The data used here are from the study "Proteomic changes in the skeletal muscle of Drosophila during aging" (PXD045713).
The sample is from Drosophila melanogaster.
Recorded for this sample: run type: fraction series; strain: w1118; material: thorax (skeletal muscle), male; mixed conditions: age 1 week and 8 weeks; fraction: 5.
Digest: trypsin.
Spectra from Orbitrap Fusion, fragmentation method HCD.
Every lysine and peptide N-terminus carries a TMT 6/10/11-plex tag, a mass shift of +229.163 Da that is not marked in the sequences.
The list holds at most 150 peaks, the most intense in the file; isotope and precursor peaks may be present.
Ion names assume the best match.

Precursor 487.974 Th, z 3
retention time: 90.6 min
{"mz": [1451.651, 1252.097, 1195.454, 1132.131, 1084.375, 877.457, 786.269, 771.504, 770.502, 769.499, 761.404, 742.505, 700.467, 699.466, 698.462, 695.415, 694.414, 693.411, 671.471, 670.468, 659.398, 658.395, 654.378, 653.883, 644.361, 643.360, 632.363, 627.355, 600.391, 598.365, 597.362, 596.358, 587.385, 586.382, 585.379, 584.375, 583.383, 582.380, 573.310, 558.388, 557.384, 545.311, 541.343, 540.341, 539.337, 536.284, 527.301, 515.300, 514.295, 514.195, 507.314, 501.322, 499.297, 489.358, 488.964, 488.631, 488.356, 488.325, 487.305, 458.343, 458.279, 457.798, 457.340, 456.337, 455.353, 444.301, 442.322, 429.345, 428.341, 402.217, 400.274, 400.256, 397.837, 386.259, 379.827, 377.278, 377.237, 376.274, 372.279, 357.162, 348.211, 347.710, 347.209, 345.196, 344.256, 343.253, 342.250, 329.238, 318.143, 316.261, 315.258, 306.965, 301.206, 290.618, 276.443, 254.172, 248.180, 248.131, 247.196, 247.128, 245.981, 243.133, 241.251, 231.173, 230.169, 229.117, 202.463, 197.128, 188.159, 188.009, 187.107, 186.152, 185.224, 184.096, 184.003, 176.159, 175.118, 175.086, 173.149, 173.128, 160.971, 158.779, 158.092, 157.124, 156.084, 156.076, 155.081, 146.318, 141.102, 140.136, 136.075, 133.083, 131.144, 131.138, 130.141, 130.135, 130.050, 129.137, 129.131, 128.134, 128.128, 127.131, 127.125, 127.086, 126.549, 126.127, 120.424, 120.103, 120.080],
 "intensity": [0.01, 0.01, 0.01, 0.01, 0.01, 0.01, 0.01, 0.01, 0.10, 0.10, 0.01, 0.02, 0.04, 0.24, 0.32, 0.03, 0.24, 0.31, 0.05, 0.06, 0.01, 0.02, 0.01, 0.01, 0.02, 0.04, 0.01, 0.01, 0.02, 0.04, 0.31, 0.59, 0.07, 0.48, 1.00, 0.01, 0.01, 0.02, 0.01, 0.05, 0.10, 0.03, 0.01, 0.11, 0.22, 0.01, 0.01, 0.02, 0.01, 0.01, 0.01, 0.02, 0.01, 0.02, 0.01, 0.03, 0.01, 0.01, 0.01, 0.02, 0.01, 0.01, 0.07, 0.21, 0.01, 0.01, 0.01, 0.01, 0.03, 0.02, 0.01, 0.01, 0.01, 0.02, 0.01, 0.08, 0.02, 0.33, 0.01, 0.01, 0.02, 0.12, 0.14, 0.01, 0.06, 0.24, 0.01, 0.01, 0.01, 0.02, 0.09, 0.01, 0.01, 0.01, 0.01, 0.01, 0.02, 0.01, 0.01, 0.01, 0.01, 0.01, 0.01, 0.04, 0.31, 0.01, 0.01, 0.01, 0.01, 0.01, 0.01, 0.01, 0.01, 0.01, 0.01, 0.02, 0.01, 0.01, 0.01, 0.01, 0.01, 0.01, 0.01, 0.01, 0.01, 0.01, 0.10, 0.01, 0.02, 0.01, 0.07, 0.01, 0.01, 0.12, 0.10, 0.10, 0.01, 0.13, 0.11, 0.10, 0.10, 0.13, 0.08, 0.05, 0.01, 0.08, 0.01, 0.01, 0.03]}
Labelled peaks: y1+ at 376.274, y2+ at 539.337, y3+ at 596.358, y4+ at 693.411, y4++ at 347.209, b1+ at 343.253, b2+ at 456.337, b3+ at 585.379, b4+ at 698.462, b5+ at 769.499, a1+ at 315.258, a2+ at 428.341, a3+ at 557.384, a4+ at 670.468, int. PG-CO at 127.086, int. PG at 155.081, int. IE at 243.133, int. PGY at 318.143, Imm-Y at 136.075, tag ion at 230.169, reporter at 126.127, reporter at 127.125, reporter at 127.131, reporter at 128.128, reporter at 128.134, reporter at 129.131, reporter at 129.137, reporter at 130.135, reporter at 130.141, reporter at 131.138, reporter at 131.144, int. PG isotope at 156.084, tag ion isotope at 231.173, a1+ isotope at 316.261, b1+ isotope at 344.256, y4++ isotope at 347.710, y4++ 2nd isotope at 348.211, y1+ isotope at 377.278, a2+ isotope at 429.345, b2+ isotope at 457.340, b2+ 2nd isotope at 458.343, y2+ isotope at 540.341, y2+ 2nd isotope at 541.343, a3+ isotope at 558.388, b3+ isotope at 586.382, b3+ 2nd isotope at 587.385, y3+ isotope at 597.362, y3+ 2nd isotope at 598.365, a4+ isotope at 671.471, y4+ isotope at 694.414, y4+ 2nd isotope at 695.415, b4+ isotope at 699.466, b4+ 2nd isotope at 700.467
Proposed sequence: LIEIAPGYK - 0.99
PTMs: only the fixed ones; Formula: C64[13C]8H118N12[15N]2O17; Bond coverage: 8 of 8; Source protein: Modular serine protease (modSP, Q9VER6); Protein positions: 455-463; Neutral mass: 1460.900 Da; Order not fixed by the main ion series: none